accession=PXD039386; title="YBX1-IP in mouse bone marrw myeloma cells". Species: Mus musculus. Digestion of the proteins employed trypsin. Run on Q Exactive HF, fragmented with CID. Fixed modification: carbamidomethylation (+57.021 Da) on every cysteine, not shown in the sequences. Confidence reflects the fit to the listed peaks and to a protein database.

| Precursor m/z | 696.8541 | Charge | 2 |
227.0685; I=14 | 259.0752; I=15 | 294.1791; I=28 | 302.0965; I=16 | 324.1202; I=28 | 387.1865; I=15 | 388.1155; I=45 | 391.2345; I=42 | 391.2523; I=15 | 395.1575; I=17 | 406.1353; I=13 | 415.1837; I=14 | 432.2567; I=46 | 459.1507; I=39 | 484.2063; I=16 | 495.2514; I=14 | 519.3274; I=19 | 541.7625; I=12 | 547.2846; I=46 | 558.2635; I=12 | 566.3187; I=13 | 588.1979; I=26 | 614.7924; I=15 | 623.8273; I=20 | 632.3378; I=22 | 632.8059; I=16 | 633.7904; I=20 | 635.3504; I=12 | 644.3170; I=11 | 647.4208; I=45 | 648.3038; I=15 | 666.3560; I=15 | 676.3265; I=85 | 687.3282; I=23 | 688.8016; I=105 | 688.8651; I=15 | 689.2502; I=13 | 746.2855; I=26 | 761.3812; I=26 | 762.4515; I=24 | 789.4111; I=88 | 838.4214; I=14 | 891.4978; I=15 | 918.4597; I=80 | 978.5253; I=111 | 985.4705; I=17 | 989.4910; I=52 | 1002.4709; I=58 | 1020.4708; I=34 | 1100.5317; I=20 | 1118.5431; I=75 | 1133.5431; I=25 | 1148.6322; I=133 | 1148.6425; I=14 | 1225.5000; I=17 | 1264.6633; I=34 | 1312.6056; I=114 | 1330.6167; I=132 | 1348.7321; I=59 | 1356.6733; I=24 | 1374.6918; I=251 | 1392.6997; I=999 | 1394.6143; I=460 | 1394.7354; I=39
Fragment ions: 227.0685 = b2-H2O | 294.1791 = y2 | 302.0965 = b3 | 387.1865 = a4 | 391.2345 = y3 | 415.1837 = b4 | 484.2063 = b5-H2O | 519.3274 = y4 | 541.7625 = b10-NH3 2+ | 614.7924 = b11-H2O 2+ | 623.8273 = y11-NH3 2+ | 632.3378 = y11 2+ | 647.4208 = y5 | 746.2855 = b7 | 762.4515 = y6 | 891.4978 = y7 | 978.5253 = y8 | 1002.4709 = b9 | 1148.6322 = y10 | 1392.6997 = precursor
Call: EDGLSEDKKPFK
Match confidence: almost certain
Modified residues: none
Precursor mass error: +0.3 ppm
Share of listed intensity explained: 42%
Cleavages seen: 10 of 11
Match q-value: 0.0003
Protein: Caldesmon 1 (Cald1, E9QA15)
Residues: 600-611
Species: Mus musculus
Precursor neutral mass: 1391.694 Da
Peptide ends: one end was not made by the enzyme
Order not fixed by the main ion series: F11-K12